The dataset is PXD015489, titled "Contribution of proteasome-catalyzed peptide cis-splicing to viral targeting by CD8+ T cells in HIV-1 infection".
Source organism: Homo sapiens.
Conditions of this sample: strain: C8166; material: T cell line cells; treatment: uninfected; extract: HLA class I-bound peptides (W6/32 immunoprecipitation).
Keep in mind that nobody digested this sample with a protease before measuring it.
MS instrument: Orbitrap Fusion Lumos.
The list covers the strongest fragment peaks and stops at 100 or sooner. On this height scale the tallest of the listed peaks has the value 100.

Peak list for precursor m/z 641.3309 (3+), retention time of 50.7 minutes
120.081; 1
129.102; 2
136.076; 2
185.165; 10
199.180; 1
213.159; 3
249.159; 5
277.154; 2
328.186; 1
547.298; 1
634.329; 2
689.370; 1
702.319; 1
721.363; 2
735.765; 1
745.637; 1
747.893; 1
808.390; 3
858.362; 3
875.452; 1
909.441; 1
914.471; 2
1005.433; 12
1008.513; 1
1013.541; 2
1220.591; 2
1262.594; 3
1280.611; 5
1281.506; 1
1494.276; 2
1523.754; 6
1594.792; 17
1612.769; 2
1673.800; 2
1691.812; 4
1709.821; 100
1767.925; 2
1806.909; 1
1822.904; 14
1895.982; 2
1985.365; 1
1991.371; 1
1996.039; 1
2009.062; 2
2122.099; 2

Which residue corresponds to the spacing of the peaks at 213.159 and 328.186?
A gap of 115.027 fits aspartate (D), residue mass 115.027.

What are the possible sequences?
VIDAFRPDVTSSSFQRP
Posterior probability: 99%

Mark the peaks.
ion	m/z
F immonium	120.08
a_2+	185.17
b_2+	213.16
b_3+	328.19
y_4+	547.30
y_5+	634.33
y_6+	721.36
y_7+	808.39
y_8+	909.44
b_8+	914.47
y_9+	1008.51
b_9+	1013.54
y_11+	1220.59
y_13+	1523.75
y_14+	1594.79
y_15-H2O+	1691.81
y_15+	1709.82
b_16+	1806.91
y_16+	1822.90

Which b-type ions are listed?
b2, b3, b8, b9 and b16.

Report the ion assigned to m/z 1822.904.
It is y_16+ at m/z 1822.904: the last 16 residues (IDAFRPDVTSSSFQRP), charge 1+.